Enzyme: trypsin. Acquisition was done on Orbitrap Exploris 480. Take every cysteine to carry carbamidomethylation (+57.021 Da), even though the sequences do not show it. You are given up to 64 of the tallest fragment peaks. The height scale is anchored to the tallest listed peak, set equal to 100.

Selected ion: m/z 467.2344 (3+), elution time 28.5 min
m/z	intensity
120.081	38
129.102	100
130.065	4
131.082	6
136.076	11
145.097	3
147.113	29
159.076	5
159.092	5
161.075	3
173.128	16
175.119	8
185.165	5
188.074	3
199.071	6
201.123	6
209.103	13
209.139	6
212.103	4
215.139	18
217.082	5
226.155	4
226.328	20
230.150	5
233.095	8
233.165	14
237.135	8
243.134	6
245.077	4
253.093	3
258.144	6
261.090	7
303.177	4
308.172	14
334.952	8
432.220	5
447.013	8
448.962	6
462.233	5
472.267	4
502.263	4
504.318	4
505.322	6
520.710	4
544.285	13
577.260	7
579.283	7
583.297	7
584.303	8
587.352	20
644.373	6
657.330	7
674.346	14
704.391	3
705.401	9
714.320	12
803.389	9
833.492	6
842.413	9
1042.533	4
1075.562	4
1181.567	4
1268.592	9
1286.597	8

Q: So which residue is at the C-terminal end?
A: Lysine, written K.

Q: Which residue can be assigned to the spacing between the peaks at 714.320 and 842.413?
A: Delta = 128.093; match: lysine (K) (residue mass 128.095).

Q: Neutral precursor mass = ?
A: Neutral mass = 3 × (m/z − 1.00728) = 1398.681 Da.

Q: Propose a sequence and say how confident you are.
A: LEDTVKHDWEK, 0.99

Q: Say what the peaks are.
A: y1-H2O+ at 129.102, y1+ at 147.113, a2+ at 215.139, y5+ at 714.320, y6+ at 842.413, y10-H2O+ at 1268.592, y10+ at 1286.597, y9++ at 579.283, y4+ at 577.260, y2-H2O+ at 258.144, b2+ at 243.134, y3+ at 462.233, W immonium at 159.092, y8+ at 1042.533